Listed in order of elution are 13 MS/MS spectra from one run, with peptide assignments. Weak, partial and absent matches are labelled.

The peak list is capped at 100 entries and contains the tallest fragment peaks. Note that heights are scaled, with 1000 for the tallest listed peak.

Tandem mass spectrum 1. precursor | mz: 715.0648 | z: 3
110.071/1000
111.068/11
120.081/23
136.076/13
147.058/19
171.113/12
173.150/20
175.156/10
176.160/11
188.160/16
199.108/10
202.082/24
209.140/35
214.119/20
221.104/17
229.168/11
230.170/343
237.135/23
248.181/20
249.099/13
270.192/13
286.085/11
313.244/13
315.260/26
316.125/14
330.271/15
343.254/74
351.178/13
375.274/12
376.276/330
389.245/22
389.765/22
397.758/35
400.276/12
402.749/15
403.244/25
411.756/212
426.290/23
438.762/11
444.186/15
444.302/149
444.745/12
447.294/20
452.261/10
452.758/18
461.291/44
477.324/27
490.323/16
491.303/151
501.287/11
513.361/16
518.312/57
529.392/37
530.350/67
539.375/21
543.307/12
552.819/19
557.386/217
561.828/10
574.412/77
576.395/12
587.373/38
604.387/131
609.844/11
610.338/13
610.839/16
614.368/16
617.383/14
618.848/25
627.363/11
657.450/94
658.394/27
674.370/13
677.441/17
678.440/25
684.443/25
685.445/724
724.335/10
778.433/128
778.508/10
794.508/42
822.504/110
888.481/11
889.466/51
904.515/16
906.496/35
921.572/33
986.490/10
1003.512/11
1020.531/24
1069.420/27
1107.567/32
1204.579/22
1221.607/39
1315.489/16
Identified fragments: 376.28: y1 +K[+229.1629], 491.30: y2 +D, 604.39: y3 +L, 778.43: y4 +C[+71.0371], 906.50: y5 +Q, 1020.53: y6 +N, 1107.57: y7 +S, 1221.61: y8 +N, 343.25: b1 +[+229.1629]-L, 444.30: b2 +T, 557.39: b3 +L, 685.45: b4 +Q, 822.50: b5 +H, 411.76: b5^2, 921.57: b6 +V, 461.29: b6^2, 518.31: b7^2 +N, 561.83: b8^2 +S, 618.85: b9^2 +N, 888.48: y5-H2O, 889.47: y5-NH3, 444.75: y5-H2O^2, 1003.51: y6-NH3, 1204.58: y8-NH3, 426.29: b2-H2O, 539.38: b3-H2O, 402.75: b5-H2O^2, 403.24: b5-NH3^2, 552.82: b8-H2O^2, 609.84: b9-H2O^2, 610.34: b9-NH3^2, 674.37: b10-NH3^2, 315.26: a1, 529.39: a3, 657.45: a4, 794.51: a5, 202.08: NS internal, 209.14: HV-CO internal, 214.12: VN internal, 237.14: HV internal, 316.13: NSN internal, 351.18: HVN internal, 444.19: NSNQ internal, 110.07: imm(H), 230.17: tag ion, 610.84: b9-NH3^2 iso1
Candidate: [+229.1629]-LTLQHVNSNQC[+71.0371]LDK[+229.1629] isolated at M+1
Confidence: high, 90%
Source protein: Polypeptide N-acetylgalactosaminyltransferase 1 (GALNT1, Q10472)

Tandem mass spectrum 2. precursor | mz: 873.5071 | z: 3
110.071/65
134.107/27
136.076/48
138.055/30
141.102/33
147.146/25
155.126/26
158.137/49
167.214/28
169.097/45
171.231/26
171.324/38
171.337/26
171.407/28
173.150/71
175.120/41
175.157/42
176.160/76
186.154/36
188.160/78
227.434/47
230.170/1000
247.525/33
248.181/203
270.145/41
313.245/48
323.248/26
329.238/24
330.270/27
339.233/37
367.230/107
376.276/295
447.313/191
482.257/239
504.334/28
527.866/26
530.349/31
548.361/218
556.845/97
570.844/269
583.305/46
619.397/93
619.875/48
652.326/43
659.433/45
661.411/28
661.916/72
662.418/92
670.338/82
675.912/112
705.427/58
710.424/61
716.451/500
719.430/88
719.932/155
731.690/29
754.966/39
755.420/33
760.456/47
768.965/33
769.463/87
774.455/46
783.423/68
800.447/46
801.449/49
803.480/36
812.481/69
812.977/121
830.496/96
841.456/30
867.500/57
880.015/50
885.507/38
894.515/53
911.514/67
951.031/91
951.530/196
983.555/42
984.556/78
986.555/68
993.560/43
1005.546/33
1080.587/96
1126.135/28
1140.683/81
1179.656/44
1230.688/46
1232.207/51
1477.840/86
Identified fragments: 376.28: y1 +K[+229.1629], 447.31: y2 +A, 548.36: y3 +T, 619.40: y4 +A, 716.45: y5 +P, 830.50: y6 +N, 993.56: y7 +Y, 1080.59: y8 +S, 1179.66: y9 +V, 367.23: b1 +[+229.1629]-H, 482.26: b2 +D, 583.31: b3 +T, 670.34: b4 +S, 783.42: b5 +L, 1140.68: b6 +K[+229.1629], 570.84: b6^2, 675.91: b8^2 +PI, 719.43: b9^2 +S, 768.97: b10^2 +V, 812.48: b11^2 +S, 951.03: b13^2 +YN, 530.35: y3-H2O, 652.33: b4-H2O, 710.42: b9-H2O^2, 760.46: b10-NH3^2, 803.48: b11-H2O^2, 339.23: a1, 141.10: PA-CO internal, 169.10: PA internal, 270.15: PAT internal, 659.43: TSLK[+229.1629] internal, 110.07: imm(H), 136.08: imm(Y), 230.17: tag ion, 719.93: b9^2 iso1, 769.46: b10^2 iso1, 812.98: b11^2 iso1, 951.53: b13^2 iso1
Candidate: [+229.1629]-HDTSLK[+229.1629]PISVSYNPATAK[+229.1629] isolated at M+2
Confidence: very high, 99%
Cleavages seen: 16 of 17 | Source protein: Carbonic anhydrase 1 (CA1, P00915)

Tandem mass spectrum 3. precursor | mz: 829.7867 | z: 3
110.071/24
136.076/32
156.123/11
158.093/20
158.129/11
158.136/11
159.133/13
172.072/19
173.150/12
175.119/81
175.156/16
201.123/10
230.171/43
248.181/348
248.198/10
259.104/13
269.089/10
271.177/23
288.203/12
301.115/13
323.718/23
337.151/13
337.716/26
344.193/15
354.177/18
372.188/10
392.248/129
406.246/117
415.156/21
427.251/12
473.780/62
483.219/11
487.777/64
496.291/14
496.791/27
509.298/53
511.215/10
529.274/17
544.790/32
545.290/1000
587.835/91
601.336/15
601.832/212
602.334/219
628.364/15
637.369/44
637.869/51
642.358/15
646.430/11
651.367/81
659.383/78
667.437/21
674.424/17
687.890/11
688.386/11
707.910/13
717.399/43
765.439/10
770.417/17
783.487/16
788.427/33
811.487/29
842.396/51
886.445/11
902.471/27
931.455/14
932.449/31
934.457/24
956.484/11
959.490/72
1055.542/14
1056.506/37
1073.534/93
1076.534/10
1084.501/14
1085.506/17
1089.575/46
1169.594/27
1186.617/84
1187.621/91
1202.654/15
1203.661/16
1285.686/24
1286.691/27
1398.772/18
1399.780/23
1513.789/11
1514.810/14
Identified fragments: 175.12: y1 +R, 288.20: y2 +I, 659.38: y7, 788.43: y8 +E, 902.47: y9 +N, 959.49: y10 +G, 1073.53: y11 +N, 1186.62: y12 +L, 1285.69: y13 +V, 1398.77: y14 +L, 1513.79: y15 +D, 158.09: y1-NH3, 271.18: y2-NH3, 529.27: y6-NH3, 642.36: y7-NH3, 770.42: y8-H2O, 1056.51: y11-NH3, 1169.59: y12-NH3, 110.07: imm(H), 136.08: imm(Y), 230.17: tag ion, 1187.62: y12 iso1, 1286.69: y13 iso1, 1399.78: y14 iso1
Candidate: [+229.1629]-ARSQHYDLVLNGNEIGGGSIR isolated at M+2
Confidence: high, 90%
Cleavages seen: 11 of 20 | Source protein: Aspartate--tRNA ligase, mitochondrial (DARS2, Q6PI48)

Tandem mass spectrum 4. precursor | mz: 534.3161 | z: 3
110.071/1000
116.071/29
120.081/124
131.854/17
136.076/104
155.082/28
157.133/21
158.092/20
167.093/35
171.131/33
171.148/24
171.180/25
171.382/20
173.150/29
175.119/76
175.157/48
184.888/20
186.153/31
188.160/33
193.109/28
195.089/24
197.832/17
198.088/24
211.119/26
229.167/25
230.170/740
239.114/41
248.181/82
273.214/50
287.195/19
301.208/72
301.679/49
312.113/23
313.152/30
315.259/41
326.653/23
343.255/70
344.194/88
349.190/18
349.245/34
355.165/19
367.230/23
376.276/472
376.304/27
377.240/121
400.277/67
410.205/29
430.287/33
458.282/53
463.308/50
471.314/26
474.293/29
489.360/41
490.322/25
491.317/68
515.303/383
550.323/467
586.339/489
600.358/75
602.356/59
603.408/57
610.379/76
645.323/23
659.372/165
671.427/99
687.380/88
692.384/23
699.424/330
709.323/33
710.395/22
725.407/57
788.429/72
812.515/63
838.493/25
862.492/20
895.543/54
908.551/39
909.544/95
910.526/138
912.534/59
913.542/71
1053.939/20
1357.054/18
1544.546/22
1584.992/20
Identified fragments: 376.28: y1 +K[+229.1629], 550.32: y2 +C[+71.0371], 687.38: y3 +H, 344.19: y3^2, 788.43: y4 +T, 301.21: b1 +[+229.1629]-A, 400.28: b2 +V, 515.30: b3 +D, 586.34: b4 +A, 699.42: b5 +L, 812.52: b6 +L, 895.54: b7-H2O, 273.21: a1, 671.43: a5, 211.12: TH-CO internal, 239.11: TH internal, 312.11: HC[+71.0371] internal, 110.07: imm(H), 230.17: tag ion
Candidate: [+229.1629]-AVDALLTHC[+71.0371]K[+229.1629] isolated at M+1
Confidence: high, 90%
Source protein: Ribosomal L1 domain-containing protein 1 (RSL1D1, O76021)

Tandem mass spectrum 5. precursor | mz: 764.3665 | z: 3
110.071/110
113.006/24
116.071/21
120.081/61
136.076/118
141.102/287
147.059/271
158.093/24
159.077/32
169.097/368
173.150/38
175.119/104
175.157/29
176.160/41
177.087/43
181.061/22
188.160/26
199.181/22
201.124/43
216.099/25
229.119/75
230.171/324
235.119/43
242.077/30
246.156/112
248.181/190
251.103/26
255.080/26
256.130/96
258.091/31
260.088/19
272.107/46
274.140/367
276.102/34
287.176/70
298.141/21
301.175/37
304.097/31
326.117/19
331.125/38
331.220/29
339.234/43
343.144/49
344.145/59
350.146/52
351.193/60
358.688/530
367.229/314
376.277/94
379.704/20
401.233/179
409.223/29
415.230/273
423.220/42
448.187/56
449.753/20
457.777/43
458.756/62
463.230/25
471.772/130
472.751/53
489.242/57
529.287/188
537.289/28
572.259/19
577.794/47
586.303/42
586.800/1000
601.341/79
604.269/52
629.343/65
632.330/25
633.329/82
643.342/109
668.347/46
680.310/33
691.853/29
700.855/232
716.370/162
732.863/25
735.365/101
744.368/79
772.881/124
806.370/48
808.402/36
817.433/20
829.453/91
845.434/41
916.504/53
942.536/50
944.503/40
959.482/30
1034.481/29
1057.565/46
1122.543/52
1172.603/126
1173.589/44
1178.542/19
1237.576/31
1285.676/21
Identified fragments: 177.09: y2 +AS, 274.14: y3 +P, 448.19: y4 +C[+71.0371], 367.23: b1 +[+229.1629]-H, 601.34: b3 +PH, 301.18: b3^2, 716.37: b4 +D, 358.69: b4^2, 829.45: b5 +I, 415.23: b5^2, 942.54: b6 +I, 471.77: b6^2, 1057.57: b7 +D, 529.29: b7^2, 586.80: b8^2 +D, 1285.68: b9 +I, 643.34: b9^2, 700.86: b10^2 +N[+0.9840], 744.37: b11^2 +S, 772.88: b12^2 +G, 808.40: b13^2 +A, 159.08: y2-H2O, 256.13: y3-H2O, 577.79: b8-H2O^2, 691.85: b10-H2O^2, 735.37: b11-H2O^2, 339.23: a1, 141.10: PA-CO internal, 169.10: PA internal, 201.12: DI-CO internal, 216.10: SGA internal, 229.12: DI internal, 235.12: PH internal, 242.08: N[+0.9840]SG-H2O internal, 260.09: N[+0.9840]SG internal, 272.11: C[+71.0371]P internal, 276.10: EC[+71.0371]-CO internal, 304.10: EC[+71.0371] internal, 331.13: N[+0.9840]SGA internal, 343.14: C[+71.0371]PA internal, 344.15: IDD internal, 350.15: PHD internal, 463.23: PHDI internal, 110.07: imm(H), 230.17: tag ion
Candidate: [+229.1629]-HPHDIIDDIN[+0.9840]SGAVEC[+71.0371]PAS
Confidence: high, 90%
Source protein: Large ribosomal subunit protein uL11 (RPL12, P30050)

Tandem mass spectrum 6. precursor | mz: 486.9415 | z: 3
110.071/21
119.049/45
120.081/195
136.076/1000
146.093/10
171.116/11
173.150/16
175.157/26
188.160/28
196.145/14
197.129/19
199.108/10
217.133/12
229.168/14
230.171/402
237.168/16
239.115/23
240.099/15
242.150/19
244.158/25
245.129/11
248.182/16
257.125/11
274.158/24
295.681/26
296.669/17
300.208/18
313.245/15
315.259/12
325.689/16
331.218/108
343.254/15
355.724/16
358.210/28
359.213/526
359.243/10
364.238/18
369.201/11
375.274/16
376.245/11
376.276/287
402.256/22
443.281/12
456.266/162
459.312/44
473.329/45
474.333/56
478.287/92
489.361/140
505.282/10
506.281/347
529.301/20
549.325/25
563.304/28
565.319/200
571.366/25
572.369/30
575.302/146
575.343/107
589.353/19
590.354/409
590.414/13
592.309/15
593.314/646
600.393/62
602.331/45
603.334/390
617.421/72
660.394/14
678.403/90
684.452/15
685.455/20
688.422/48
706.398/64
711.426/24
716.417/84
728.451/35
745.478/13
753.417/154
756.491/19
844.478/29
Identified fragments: 376.28: y1 +K[+229.1629], 459.31: y2 +T[-18.0106], 590.35: y3 +M, 295.68: y3^2, 753.42: y4 +Y, 359.21: b1 +[+229.1629]-E, 506.28: b2 +F, 593.31: b3 +S, 706.40: b4 +I, 575.30: b3-H2O, 331.22: a1, 478.29: a2, 565.32: a3, 678.40: a4, 120.08: imm(F), 136.08: imm(Y), 230.17: tag ion
Candidate: [+229.1629]-EFSIYMT[-18.0106]K[+229.1629]
Confidence: high, 90%
Cleavages seen: 7 of 7 | Source protein: Aspartate aminotransferase, mitochondrial (GOT2, P00505)

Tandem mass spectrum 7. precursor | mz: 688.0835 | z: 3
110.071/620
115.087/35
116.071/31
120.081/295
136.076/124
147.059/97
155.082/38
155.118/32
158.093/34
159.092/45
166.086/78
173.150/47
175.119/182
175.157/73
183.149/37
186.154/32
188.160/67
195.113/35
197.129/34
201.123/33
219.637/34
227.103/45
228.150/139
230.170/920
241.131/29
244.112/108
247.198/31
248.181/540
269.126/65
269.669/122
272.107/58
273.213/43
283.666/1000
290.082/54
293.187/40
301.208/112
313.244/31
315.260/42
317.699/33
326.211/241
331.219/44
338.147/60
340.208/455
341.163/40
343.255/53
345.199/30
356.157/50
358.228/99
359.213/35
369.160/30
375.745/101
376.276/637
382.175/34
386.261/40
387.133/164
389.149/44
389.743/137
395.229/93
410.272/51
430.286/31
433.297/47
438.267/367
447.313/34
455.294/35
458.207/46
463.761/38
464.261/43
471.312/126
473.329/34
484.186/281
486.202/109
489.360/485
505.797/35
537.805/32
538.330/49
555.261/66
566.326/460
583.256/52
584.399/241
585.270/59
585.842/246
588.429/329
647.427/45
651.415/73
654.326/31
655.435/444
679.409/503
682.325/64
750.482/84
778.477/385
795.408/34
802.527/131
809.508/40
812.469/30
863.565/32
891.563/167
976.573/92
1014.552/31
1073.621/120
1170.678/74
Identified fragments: 376.28: y1 +K[+229.1629], 489.36: y2 +I, 588.43: y3 +V, 802.53: y5 +DV, 976.57: y6 +C[+71.0371], 1073.62: y7 +P, 1170.68: y8 +P, 585.84: y8^2, 301.21: b1 +[+229.1629]-A, 438.27: b2 +H, 219.64: b2^2, 566.33: b3 +Q, 283.67: b3^2, 679.41: b4 +L, 340.21: b4^2, 778.48: b5 +V, 389.74: b5^2, 891.56: b6 +L, 273.21: a1, 410.27: a2, 538.33: a3, 651.42: a4, 750.48: a5, 863.57: a6, 195.11: PP internal, 244.11: PC[+71.0371]-CO internal, 272.11: PC[+71.0371] internal, 290.08: C[+71.0371]D internal, 369.16: PPC[+71.0371] internal, 387.13: PC[+71.0371]D internal, 389.15: C[+71.0371]DV internal, 484.19: PPC[+71.0371]D internal, 486.20: PC[+71.0371]DV internal, 583.26: PPC[+71.0371]DV internal, 585.27: PC[+71.0371]DVV internal, 682.33: PPC[+71.0371]DVV internal, 110.07: imm(H), 230.17: tag ion
Candidate: [+229.1629]-AHQLVLPPC[+71.0371]DVVIK[+229.1629] isolated at M+1
Confidence: high, 90%

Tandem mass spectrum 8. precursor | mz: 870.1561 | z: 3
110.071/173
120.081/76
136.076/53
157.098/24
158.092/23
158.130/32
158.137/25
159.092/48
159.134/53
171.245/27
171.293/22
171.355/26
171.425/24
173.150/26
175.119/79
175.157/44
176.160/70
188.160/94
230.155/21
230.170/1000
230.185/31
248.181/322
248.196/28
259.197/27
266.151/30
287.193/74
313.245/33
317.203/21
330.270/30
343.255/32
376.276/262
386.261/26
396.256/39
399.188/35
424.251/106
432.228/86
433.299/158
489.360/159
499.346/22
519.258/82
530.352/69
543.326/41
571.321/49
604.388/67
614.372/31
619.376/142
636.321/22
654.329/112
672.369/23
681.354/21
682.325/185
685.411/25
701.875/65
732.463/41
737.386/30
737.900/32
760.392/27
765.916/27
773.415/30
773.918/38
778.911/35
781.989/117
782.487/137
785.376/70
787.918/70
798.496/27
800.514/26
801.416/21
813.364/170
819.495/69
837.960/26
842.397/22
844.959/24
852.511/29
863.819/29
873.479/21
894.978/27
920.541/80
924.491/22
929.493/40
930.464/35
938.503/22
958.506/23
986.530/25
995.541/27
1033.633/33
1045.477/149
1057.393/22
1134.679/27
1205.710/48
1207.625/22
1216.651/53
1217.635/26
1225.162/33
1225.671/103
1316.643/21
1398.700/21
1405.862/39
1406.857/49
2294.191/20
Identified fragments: 376.28: y1 +K[+229.1629], 433.30: y2 +G, 619.38: y3 +W, 732.46: y4 +L, 819.50: y5 +S, 920.54: y6 +T, 1033.63: y7 +I, 1134.68: y8 +T, 1205.71: y9 +A, 781.99: y10^2 +K[+229.1629], 287.19: b1 +[+229.1629]-G, 424.25: b2 +H, 571.32: b3 +F, 672.37: b4 +T, 801.42: b5 +E, 930.46: b6 +E, 1045.48: b7 +D, 701.88: b8^2 +K[+229.1629], 737.39: b9^2 +A, 787.92: b10^2 +T, 894.98: b12^2 +IT, 938.50: b13^2 +S, 778.91: b10-H2O^2, 929.49: b13-H2O^2, 986.53: b14-NH3^2, 259.20: a1, 396.26: a2, 543.33: a3, 773.42: a5, 863.82: precursor-H2O^3, 530.35: K[+229.1629]AT internal, 110.07: imm(H), 120.08: imm(F), 159.09: imm(W), 230.17: tag ion, 782.49: y10^2 iso1
Candidate: [+229.1629]-GHFTEEDK[+229.1629]ATITSLWGK[+229.1629] isolated at M+1
Confidence: very high, 99%
Cleavages seen: 16 of 16

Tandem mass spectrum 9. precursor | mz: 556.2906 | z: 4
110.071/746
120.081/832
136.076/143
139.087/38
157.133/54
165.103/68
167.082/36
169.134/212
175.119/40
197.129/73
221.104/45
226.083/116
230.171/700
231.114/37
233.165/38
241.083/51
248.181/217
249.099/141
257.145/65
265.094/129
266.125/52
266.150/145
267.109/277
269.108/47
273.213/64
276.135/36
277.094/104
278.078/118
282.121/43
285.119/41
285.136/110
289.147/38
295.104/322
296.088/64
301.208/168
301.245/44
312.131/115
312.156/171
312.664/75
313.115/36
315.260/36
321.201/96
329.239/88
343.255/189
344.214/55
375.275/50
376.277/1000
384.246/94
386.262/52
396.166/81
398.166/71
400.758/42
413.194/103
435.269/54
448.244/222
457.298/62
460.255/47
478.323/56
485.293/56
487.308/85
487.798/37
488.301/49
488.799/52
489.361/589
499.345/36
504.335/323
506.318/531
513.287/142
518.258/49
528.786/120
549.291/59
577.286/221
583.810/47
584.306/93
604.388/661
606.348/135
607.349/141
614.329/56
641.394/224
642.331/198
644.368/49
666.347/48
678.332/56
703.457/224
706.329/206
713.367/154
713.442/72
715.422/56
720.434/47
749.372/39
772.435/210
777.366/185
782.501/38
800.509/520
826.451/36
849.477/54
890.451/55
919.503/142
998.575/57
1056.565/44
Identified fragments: 376.28: y1 +K[+229.1629], 504.34: y2 +Q, 641.39: y3 +H, 321.20: y3^2, 772.44: y4 +M, 919.50: y5 +F, 460.26: y5^2, 1056.57: y6 +H, 528.79: y6^2, 666.35: y8^2 +FQ, 301.21: b1 +[+229.1629]-A, 448.24: b2 +M[+15.9949], 577.29: b3 +E, 706.33: b4 +E, 777.37: b5 +A, 890.45: b6 +L, 487.31: y2-NH3, 584.31: y7-NH3^2, 384.25: b2-CH4SO, 513.29: b3-CH4SO, 642.33: b4-CH4SO, 713.37: b5-CH4SO, 826.45: b6-CH4SO, 273.21: a1, 549.29: a3, 678.33: a4, 749.37: a5, 413.19: FQH internal, 110.07: imm(H), 120.08: imm(F), 230.17: tag ion
Candidate: [+229.1629]-AM[+15.9949]EEALFQHFMHQK[+229.1629] isolated at M+1
Confidence: very high, 99%
Cleavages seen: 12 of 13 | Source protein: Sp110 nuclear body protein (SP110, Q9HB58)

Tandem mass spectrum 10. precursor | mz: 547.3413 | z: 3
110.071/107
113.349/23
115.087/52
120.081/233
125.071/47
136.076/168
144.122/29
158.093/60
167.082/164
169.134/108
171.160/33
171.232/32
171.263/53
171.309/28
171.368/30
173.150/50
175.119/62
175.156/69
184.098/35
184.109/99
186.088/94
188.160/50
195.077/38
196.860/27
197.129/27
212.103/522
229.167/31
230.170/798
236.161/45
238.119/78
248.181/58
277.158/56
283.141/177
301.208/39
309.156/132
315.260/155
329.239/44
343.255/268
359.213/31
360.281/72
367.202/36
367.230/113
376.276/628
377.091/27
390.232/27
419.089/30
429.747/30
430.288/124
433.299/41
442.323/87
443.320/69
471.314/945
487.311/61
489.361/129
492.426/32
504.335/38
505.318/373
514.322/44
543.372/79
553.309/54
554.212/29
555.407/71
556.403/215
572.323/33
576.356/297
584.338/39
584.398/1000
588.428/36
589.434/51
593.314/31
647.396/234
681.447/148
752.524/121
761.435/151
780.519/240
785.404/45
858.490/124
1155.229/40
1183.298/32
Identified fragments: 376.28: y1 +K[+229.1629], 505.32: y2 +E, 576.36: y3 +A, 647.40: y4 +A, 761.44: y5 +N, 858.49: y6 +P, 429.75: y6^2, 343.26: b1 +[+229.1629]-I, 471.31: b2 +Q, 584.40: b3 +L, 681.45: b4 +P, 780.52: b5 +V, 487.31: y2-H2O, 315.26: a1, 443.32: a2, 556.40: a3, 752.52: a5, 158.09: NA-CO internal, 169.13: PV-CO internal, 184.11: PN-CO internal, 186.09: NA internal, 197.13: PV internal, 212.10: PN internal, 283.14: PNA internal, 230.17: tag ion
Candidate: [+229.1629]-IQLPVPNAAEK[+229.1629] isolated at M+2
Confidence: very high, 99%
Cleavages seen: 10 of 10 | Source protein: Protein CLEC16A (CLEC16A, Q2KHT3)

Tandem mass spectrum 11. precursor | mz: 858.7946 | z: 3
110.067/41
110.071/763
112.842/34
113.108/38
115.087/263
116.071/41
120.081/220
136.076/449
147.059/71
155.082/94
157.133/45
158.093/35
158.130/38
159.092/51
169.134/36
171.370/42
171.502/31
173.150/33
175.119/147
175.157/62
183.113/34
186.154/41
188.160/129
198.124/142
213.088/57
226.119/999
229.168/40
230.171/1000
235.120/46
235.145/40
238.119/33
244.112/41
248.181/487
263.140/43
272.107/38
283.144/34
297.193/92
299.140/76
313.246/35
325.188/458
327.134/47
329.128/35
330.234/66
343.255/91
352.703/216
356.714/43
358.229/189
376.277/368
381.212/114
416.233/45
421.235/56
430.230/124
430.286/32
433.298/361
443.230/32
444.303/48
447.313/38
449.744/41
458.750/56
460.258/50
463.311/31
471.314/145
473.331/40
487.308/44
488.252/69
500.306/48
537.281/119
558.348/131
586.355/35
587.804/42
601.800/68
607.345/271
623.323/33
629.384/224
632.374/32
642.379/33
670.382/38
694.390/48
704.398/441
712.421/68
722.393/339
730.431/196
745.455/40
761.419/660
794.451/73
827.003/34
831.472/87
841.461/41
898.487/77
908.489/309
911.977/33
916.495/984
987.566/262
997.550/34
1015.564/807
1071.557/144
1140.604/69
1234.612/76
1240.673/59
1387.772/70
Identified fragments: 376.28: y1 +K[+229.1629], 433.30: y2 +G, 607.35: y3 +C[+71.0371], 704.40: y4 +P, 352.70: y4^2, 761.42: y5 +G, 381.21: y5^2, 908.49: y6 +F, 1071.56: y7 +Y, 1234.61: y8 +Y, 358.23: b1 +[+229.1629]-Q, 471.31: b2 +L, 558.35: b3 +S, 629.38: b4 +A, 730.43: b5 +T, 916.50: b7 +EG, 1015.56: b8 +V, 1240.67: b10 +PQ, 712.42: b5-H2O, 841.46: b6-H2O, 898.49: b7-H2O, 997.55: b8-H2O, 330.23: a1, 987.57: a8, 155.08: GP internal, 198.12: PQ-CO internal, 226.12: PQ internal, 235.15: VY-CO internal, 244.11: PC[+71.0371]-CO internal, 263.14: VY internal, 272.11: PC[+71.0371] internal, 299.14: YY-CO internal, 325.19: VPQ internal, 327.13: YY internal, 329.13: GPC[+71.0371] internal, 488.25: PQVY internal, 120.08: imm(F), 136.08: imm(Y), 230.17: tag ion
Candidate: [+229.1629]-QLSATEGVPQVYYFGPC[+71.0371]GK[+229.1629] isolated at M+1
Confidence: high, 90%
Source protein: Casein kinase I isoform gamma-2 (CSNK1G2, P78368)

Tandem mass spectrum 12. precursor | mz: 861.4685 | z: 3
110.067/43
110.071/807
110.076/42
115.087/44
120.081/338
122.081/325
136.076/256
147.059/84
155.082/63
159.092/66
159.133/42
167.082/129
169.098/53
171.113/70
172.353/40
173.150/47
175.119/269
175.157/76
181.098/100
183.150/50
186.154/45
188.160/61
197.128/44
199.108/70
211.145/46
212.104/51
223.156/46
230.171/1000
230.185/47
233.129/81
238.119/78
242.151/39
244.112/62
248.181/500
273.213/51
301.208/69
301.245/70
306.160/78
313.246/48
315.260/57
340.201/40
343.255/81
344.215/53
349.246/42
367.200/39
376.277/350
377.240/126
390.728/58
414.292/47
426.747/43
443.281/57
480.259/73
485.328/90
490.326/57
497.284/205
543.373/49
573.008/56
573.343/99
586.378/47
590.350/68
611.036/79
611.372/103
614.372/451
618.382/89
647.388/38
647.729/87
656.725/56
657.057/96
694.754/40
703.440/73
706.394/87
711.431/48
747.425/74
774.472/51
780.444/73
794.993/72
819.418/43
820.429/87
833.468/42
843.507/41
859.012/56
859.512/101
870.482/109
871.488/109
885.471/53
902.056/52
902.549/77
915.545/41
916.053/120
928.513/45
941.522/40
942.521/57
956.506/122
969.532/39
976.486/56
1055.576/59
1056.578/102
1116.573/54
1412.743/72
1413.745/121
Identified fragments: 175.12: y1 +R, 497.28: y4 +PPQ, 870.48: y7 +PYI, 941.52: y8 +A, 1412.74: y12, 301.21: b1 +[+229.1629]-A, 414.29: b2 +L, 485.33: b3 +A, 614.37: b4 +E, 711.43: b5 +P, 885.47: b6 +C[+71.0371], 956.51: b7 +A, 1055.58: b8 +V, 480.26: y4-NH3, 273.21: a1, 586.38: a4, 928.51: a7, 136.08: imm(Y), 230.17: tag ion, 871.49: y7 iso1, 942.52: y8 iso1, 1056.58: b8 iso1, 1413.75: y12 iso1
Candidate: [+229.1629]-ALAEPC[+71.0371]AVLPTVC[+71.0371]APYIPPQR isolated at M+2
Confidence: high, 90%
Source protein: Bromodomain-containing protein 1 (BRD1, O95696)

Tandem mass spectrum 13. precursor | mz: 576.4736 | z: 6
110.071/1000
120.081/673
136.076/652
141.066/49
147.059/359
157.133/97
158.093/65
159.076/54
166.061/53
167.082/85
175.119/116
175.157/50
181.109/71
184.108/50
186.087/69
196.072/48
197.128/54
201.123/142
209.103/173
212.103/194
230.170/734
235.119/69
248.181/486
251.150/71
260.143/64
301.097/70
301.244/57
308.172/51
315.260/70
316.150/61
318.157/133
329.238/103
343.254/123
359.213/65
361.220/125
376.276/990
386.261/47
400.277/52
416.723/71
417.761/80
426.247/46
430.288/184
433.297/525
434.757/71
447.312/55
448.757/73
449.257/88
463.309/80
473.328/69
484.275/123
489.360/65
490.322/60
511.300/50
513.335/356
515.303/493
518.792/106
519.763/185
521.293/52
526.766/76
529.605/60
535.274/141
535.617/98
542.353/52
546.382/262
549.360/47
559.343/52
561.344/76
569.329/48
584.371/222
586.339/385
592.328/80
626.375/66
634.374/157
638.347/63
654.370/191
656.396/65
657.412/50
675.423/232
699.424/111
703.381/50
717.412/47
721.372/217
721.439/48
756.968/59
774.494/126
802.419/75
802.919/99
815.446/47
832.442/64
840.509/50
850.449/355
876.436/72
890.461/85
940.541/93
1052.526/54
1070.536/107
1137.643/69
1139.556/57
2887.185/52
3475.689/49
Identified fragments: 376.28: y1 +K[+229.1629], 513.34: y2 +H, 584.37: y3 +A, 721.44: y4 +H, 361.22: y4^2, 417.76: y5^2 +L, 518.79: y7^2 +SD, 654.37: y10^2 +SAL, 329.24: b1 +[+229.1629]-V, 400.28: b2 +A, 515.30: b3 +D, 586.34: b4 +A, 699.42: b5 +L, 638.35: b11^2, 802.92: b14^2 +VDD, 876.44: b15^2 +M[+15.9949], 301.24: a1, 308.17: VAH internal, 316.15: LSD internal, 110.07: imm(H), 230.17: tag ion
Candidate: [+229.1629]-VADALTN[-17.0265]AVAHVDDM[+15.9949]PNALSALSDLHAHK[+229.1629]
Confidence: moderate, 70%

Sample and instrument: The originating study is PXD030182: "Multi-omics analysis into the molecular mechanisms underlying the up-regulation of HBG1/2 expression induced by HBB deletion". Taxonomy: Homo sapiens. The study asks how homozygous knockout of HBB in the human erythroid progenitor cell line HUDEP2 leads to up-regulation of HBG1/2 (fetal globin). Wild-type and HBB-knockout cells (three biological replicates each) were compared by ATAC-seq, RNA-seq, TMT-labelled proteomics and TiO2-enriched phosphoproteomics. Recorded for this sample: strain: HUDEP2; material: cells; mixed conditions: wild type and HBB knockout. Protein cleavage by trypsin. MS instrument: LTQ Orbitrap | fragmentation: HCD.